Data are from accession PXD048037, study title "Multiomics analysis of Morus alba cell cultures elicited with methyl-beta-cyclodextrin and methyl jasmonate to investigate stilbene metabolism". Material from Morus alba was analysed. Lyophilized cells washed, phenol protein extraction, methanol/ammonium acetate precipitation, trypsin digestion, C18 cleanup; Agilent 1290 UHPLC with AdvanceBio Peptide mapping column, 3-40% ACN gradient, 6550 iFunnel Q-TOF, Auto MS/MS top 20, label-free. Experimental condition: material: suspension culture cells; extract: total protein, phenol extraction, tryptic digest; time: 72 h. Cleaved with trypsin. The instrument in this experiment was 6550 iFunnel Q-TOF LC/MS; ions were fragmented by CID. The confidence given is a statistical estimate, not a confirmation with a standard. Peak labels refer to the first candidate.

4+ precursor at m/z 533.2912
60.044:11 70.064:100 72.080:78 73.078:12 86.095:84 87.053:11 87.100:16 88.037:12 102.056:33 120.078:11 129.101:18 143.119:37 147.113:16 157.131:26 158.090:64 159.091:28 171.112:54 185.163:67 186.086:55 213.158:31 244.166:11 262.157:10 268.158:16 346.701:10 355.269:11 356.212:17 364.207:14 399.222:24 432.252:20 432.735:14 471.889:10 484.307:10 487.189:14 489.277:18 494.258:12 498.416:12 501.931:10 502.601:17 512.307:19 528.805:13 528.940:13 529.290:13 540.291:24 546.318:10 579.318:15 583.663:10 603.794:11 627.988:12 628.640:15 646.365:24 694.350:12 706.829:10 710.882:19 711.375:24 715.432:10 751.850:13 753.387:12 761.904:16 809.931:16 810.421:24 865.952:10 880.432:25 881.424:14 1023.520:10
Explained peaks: {"y1 +K": 147.113, "y5²⁺": 268.158, "y9²⁺": 432.735, "y10²⁺ +L": 489.277, "y13²⁺ +SNI": 646.365, "y14²⁺ +E": 710.882, "y16²⁺ +PT": 809.931, "y16³⁺": 540.291, "b2 +VI": 213.158, "b5 +GIE": 512.307, "y1-H2O": 129.101, "y17-NH3²⁺": 865.952, "a2": 185.163, "immonium S": 60.044, "immonium P": 70.064, "immonium V": 72.080, "immonium L/I": 86.095, "immonium E": 102.056, "immonium L/I+i": 87.100}
Leading candidate: VIGIEPTESNILSGGKPGPHK
Assignment confidence: probable
Modified residues: none; Formula: C94H156N26O30; Monoisotopic mass: 2129.1481 Da; Mass error: -5.8 ppm; Share of listed intensity explained: 43%; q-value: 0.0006; Precursor neutral mass: 2129.136 Da